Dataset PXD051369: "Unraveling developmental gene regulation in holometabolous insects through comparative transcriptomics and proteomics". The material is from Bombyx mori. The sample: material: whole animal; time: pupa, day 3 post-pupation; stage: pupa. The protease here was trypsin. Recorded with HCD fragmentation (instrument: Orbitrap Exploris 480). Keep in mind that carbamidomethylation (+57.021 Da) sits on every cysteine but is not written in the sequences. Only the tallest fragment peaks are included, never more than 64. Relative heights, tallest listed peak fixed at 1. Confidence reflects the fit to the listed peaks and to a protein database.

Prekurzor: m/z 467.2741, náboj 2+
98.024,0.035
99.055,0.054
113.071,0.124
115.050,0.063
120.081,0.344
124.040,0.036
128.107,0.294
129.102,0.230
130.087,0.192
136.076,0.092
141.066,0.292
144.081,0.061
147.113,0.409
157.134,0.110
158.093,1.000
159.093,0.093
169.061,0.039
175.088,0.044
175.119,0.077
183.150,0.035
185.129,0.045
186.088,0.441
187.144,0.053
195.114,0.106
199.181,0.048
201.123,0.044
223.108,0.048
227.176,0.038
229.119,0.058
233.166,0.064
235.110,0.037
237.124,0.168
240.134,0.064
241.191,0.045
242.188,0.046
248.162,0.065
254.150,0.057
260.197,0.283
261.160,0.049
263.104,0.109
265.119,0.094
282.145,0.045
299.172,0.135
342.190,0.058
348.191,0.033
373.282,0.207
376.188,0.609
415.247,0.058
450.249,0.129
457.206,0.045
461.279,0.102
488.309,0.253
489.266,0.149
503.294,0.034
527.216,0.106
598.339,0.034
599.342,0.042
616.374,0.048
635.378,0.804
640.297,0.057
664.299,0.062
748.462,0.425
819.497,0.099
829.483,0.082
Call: NALFDLLK
Assignment confidence: 99%
Close rivals: none
PTMs: none
Elemental formula: C44H72N10O12
Theoretical neutral mass: 932.5331 Da
Error: +0.6 ppm
Backbone bonds with an ion: 7 of 7
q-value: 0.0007
From protein: Uncharacterized protein (A0A8R1WMA7)
Taxon: Bombyx mori
Peak annotations:
98.024,0.035 ?
99.055,0.054 ?
113.071,0.124 ?
115.050,0.063 ?
120.081,0.344 imm F
124.040,0.036 ?
128.107,0.294 ?
129.102,0.230 y1-H2O
130.087,0.192 y1-NH3
136.076,0.092 ?
141.066,0.292 ?
144.081,0.061 ?
147.113,0.409 y1
157.134,0.110 internal AL-CO
158.093,1.000 a2
159.093,0.093 ?
169.061,0.039 b2-NH3
175.088,0.044 ?
175.119,0.077 ?
183.150,0.035 ?
185.129,0.045 internal AL
186.088,0.441 b2
187.144,0.053 ?
195.114,0.106 ?
199.181,0.048 internal LL-CO
201.123,0.044 internal DL-CO
223.108,0.048 ?
227.176,0.038 internal LL
229.119,0.058 internal DL
233.166,0.064 internal LF-CO
235.110,0.037 internal FD-CO
237.124,0.168 ?
240.134,0.064 ?
241.191,0.045 ?
242.188,0.046 y2-H2O
248.162,0.065 ?
254.150,0.057 ?
260.197,0.283 y2
261.160,0.049 internal LF
263.104,0.109 internal FD
265.119,0.094 ?
282.145,0.045 b3-NH3
299.172,0.135 b3
342.190,0.058 ?
348.191,0.033 ?
373.282,0.207 y3
376.188,0.609 internal LFD
415.247,0.058 ?
450.249,0.129 ?
457.206,0.045 ?
461.279,0.102 ?
488.309,0.253 y4
489.266,0.149 ?
503.294,0.034 ?
527.216,0.106 ?
598.339,0.034 ?
599.342,0.042 ?
616.374,0.048 ?
635.378,0.804 y5
640.297,0.057 ?
664.299,0.062 ?
748.462,0.425 y6
819.497,0.099 y7
829.483,0.082 ?